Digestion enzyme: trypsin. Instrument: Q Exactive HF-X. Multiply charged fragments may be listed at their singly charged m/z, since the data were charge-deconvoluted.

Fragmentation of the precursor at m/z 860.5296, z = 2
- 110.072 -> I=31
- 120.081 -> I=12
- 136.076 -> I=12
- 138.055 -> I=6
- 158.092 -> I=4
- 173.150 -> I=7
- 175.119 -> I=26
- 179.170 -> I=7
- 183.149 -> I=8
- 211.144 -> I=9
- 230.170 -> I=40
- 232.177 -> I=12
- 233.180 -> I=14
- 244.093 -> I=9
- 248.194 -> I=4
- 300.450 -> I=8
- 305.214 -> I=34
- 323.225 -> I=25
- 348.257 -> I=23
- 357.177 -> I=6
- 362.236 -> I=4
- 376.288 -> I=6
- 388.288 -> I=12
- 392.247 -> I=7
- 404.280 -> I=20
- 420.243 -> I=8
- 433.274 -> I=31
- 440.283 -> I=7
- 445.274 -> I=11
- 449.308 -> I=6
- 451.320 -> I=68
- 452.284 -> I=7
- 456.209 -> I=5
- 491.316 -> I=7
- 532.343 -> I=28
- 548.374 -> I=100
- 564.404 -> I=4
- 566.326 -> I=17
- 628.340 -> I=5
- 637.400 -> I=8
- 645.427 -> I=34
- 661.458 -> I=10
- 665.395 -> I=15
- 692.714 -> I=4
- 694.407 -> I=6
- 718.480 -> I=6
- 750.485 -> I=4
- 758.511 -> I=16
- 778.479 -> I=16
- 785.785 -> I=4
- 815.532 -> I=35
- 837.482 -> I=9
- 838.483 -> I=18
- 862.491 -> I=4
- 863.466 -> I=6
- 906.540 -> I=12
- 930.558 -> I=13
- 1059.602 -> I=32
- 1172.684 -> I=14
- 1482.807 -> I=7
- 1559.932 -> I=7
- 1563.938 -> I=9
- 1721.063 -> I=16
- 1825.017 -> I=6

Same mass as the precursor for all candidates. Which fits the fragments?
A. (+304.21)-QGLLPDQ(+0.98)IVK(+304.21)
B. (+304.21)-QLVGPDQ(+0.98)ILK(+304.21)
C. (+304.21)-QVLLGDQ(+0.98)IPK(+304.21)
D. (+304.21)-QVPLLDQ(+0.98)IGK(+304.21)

It's C: (+304.21)-QVLLGDQ(+0.98)IPK(+304.21).

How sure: confident
Marked peaks: 451.320 is y1; 548.374 is y2; 661.458 is y3; 433.274 is b1; 532.343 is b2; 645.427 is b3; 758.511 is b4; 815.532 is b5; 930.558 is b6; 1059.602 is b7; 1172.684 is b8; 305.214 is tag ion